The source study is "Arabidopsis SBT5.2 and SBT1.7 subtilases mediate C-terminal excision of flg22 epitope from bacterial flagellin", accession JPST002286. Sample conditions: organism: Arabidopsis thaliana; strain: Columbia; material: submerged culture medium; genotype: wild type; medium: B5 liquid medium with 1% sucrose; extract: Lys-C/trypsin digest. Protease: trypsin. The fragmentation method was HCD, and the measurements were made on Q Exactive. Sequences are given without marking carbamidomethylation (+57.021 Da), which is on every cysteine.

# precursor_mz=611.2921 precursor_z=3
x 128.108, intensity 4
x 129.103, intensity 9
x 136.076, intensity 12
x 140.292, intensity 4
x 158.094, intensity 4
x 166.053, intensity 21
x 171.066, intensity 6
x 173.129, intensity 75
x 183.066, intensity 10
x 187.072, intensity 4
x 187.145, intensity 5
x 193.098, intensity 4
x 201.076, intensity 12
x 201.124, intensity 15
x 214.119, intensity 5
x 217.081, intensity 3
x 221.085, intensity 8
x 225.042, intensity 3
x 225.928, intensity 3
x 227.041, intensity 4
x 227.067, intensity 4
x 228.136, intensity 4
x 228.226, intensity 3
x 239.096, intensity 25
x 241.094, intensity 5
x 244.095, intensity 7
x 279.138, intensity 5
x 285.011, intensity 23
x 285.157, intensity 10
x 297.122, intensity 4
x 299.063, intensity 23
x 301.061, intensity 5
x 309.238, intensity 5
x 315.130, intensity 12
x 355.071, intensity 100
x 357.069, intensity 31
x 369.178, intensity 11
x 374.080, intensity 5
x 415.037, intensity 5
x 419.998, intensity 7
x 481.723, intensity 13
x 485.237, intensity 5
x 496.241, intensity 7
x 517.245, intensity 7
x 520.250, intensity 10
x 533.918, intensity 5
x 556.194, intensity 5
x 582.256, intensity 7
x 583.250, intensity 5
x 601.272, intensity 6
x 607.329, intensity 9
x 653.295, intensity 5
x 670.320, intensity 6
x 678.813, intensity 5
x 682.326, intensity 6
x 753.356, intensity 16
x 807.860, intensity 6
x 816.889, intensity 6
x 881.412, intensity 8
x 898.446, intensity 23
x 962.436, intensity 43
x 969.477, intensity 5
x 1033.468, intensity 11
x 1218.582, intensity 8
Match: TVQDAVNAAPEDNGM[Oxidation]RK
Est. probability: 60%
Peak annotations: a2 at 173.129; y8 at 962.436; b2 at 201.124; y8++ at 481.723; internal QDA at 315.130; internal AAPE at 369.178; y9 at 1033.468; internal AVN at 285.157; y1-H2O at 129.103; y9++ at 517.245; y15-NH3++ at 807.860; y11-NH3++ at 601.272; y9-CH4SO at 969.477